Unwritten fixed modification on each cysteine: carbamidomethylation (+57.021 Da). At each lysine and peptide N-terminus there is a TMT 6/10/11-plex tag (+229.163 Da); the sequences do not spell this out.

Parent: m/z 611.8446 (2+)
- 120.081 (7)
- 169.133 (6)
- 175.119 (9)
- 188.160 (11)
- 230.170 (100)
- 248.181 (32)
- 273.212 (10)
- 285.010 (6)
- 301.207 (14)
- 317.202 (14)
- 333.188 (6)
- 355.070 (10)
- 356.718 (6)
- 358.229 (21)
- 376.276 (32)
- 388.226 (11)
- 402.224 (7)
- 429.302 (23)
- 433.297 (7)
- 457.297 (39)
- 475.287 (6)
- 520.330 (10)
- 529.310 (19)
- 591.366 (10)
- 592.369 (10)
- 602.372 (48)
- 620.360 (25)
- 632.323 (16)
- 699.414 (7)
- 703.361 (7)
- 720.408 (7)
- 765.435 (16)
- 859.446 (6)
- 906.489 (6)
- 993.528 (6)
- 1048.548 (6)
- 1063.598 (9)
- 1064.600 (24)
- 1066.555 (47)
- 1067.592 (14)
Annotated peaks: y1 (376.276) | y2 (433.297) | y3 (520.330) | y4 (591.366) | y5 (720.408) | y6 (906.489) | b1 (317.202) | b3 (632.323) | b4 (703.361) | a2 (475.287) | cleaved tag (230.170)
Candidates, best first: {"SWEASGK": "99%"}
Modifications: only the fixed ones; Precursor error: -1.1 ppm; Share of listed intensity explained: 32%; Cleavages seen: 6 of 6; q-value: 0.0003; Protein match: Caprin-2 (CAPRIN2, Q6IMN6); Residues: 422-428; Precursor neutral mass: 1221.675 Da
Probable co-eluting peptide: RGSLCATCGLPVTGR (3+, m/z 611.99): y1 (175.119) | y3 (333.188) | y5 (529.310) | y7 (699.414) | y8 (859.446)

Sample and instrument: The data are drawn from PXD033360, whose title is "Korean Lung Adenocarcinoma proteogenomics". The sample derives from Homo sapiens. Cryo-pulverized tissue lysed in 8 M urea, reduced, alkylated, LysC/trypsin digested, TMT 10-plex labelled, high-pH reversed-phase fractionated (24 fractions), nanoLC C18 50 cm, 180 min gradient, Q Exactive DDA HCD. Protease used: trypsin. How were the spectra acquired? On Q Exactive, using HCD.